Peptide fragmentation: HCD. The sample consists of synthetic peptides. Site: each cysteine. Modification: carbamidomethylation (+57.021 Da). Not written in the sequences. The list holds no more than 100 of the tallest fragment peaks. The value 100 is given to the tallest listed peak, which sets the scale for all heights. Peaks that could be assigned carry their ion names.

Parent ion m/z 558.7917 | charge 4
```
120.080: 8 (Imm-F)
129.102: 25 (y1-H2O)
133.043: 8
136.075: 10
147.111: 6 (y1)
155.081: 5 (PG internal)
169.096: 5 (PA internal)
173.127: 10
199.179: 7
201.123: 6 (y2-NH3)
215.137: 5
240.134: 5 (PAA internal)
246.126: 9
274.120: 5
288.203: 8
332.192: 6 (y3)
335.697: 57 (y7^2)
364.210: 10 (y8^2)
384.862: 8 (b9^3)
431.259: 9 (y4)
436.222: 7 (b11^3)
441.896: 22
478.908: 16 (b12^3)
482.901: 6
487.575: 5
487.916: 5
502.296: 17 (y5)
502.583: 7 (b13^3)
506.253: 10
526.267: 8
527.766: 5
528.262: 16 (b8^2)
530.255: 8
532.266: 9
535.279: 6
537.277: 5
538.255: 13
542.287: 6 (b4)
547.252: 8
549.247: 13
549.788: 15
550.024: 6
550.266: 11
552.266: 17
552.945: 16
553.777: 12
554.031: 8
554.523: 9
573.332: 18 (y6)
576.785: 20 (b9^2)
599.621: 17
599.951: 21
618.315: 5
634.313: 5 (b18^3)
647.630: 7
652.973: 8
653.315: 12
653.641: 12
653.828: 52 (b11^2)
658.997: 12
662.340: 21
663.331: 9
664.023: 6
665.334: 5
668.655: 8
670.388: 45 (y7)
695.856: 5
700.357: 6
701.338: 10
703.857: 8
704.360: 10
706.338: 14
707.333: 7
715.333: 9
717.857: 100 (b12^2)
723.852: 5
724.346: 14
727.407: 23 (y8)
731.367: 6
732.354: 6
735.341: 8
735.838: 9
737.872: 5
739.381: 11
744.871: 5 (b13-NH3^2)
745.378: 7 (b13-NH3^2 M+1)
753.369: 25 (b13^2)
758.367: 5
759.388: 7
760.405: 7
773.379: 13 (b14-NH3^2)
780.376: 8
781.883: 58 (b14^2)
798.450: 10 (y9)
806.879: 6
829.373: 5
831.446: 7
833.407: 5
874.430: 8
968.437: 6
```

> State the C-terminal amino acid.
Lysine, K.

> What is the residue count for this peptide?
Its length is 21 residues.

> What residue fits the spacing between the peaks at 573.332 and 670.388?
That is a gap of 97.056, so it matches proline (P) (residue mass 97.053).

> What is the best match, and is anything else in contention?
{"TFRHMRPEPPGQAGPAAVNAK": 0.99}

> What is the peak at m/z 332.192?
That peak, m/z 332.192, is y3: the last 3 residues (NAK), charge 1+.